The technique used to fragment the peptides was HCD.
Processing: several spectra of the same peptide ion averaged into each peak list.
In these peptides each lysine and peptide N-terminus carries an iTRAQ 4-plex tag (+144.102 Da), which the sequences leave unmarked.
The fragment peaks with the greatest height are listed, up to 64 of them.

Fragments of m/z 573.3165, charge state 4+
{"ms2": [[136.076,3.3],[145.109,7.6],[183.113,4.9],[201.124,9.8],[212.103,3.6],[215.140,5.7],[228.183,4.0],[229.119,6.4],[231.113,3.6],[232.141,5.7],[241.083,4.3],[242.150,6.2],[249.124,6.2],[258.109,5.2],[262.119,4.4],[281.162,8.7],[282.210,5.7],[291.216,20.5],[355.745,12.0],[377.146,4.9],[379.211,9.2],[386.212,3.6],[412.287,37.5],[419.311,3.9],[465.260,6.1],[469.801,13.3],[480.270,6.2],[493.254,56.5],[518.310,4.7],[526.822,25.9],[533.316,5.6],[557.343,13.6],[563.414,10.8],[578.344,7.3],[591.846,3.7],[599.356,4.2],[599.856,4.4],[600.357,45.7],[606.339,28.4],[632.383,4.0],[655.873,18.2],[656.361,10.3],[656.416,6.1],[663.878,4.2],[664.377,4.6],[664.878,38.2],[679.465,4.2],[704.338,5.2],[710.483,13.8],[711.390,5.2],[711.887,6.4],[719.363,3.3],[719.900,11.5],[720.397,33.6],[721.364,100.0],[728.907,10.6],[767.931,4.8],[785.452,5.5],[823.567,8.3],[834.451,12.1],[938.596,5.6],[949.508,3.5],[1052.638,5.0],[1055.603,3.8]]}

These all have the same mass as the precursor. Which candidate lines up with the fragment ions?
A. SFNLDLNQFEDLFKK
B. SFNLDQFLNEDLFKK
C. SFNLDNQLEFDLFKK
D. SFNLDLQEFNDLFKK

The answer is D, SFNLDLQEFNDLFKK.

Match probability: 99%
Peaks accounted for:
  291.216 y1
  563.414 y2
  282.210 y2²⁺
  710.483 y3
  355.745 y3²⁺
  823.567 y4
  412.287 y4²⁺
  938.596 y5
  469.801 y5²⁺
  1052.638 y6
  526.822 y6²⁺
  600.357 y7²⁺
  664.878 y8²⁺
  728.907 y9²⁺
  785.452 y10²⁺
  232.141 b1
  379.211 b2
  493.254 b3
  606.339 b4
  721.364 b5
  834.451 b6
  518.310 y6-NH3²⁺
  591.846 y7-NH3²⁺
  655.873 y8-H2O²⁺
  656.361 y8-NH3²⁺
  719.900 y9-H2O²⁺
  720.397 y9-NH3²⁺
  704.338 b5-NH3
  465.260 a3
  578.344 a4
  201.124 int(LD-CO)
  229.119 int(LD)
  242.150 int(LQ)
  258.109 int(QE)
  262.119 int(FN)
  377.146 int(FND)
  145.109 intact tag